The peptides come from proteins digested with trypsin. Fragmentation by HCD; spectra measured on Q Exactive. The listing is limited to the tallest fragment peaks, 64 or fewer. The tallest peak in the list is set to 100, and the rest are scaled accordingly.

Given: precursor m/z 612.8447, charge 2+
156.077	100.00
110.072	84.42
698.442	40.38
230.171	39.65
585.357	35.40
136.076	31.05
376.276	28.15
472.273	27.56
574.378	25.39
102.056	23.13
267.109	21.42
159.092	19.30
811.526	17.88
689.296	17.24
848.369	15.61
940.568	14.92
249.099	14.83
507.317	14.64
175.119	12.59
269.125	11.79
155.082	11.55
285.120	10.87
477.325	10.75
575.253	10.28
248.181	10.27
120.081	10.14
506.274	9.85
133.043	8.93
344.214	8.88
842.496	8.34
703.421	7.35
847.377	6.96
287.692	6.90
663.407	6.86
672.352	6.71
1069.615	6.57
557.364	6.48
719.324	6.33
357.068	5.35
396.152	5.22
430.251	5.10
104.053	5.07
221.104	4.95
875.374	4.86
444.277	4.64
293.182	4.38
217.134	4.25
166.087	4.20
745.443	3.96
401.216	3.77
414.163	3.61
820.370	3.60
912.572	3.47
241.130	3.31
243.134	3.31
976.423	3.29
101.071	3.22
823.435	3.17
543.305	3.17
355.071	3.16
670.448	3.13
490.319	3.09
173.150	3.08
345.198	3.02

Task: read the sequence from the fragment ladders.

In neutral form, the 2+ precursor at m/z 612.8447 has a mass of 1223.675 Da.

Beginning at water plus a proton (19.018), read the y ions from the C-terminus:
y1 156.077: +137.059 = H
y2 285.120: +129.043 = E
y3 414.163: +129.043 = E
Subtracting the last y ion from MH+: 810.52 = unidentified residues

b ladder, starting at 1.007 for a proton, read from the N-terminus:
b1 344.214: +343.207 = N with the terminal +229.16
b2 472.273: +128.059 = Q
b3 585.357: +113.084 = L/I
b4 698.442: +113.085 = L/I
b5 811.526: +113.084 = L/I
b6 940.568: +129.042 = E
b7 1069.615: +129.047 = E
MH+ - H2O - last b ion: 137.06 = H

The matched peptide reads (tmt)-NQLLLEEH and has a calculated mass of 1223.671 Da. The mass differences alone cannot distinguish L from I.

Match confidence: 99%
Peaks accounted for:
101.071,immonium Q
102.056,immonium E
110.072,immonium H
156.077,y1
230.171,tag ion
243.134,int. LE
267.109,y2-H2O
285.120,y2
344.214,b1
396.152,y3-H2O
414.163,y3
444.277,a2
472.273,b2
557.364,a3
585.357,b3
670.448,a4
698.442,b4
811.526,b5
912.572,a6
940.568,b6
1069.615,b7
Apparently also in the isolation window: (tmt)-AEC(cam)EEYC(cam)GVMK(tmt) (3+, m/z 611.96): y1 376.276, b2 430.251, y2 507.317, y4 663.407, b4 719.324, y5 823.435, b5 848.369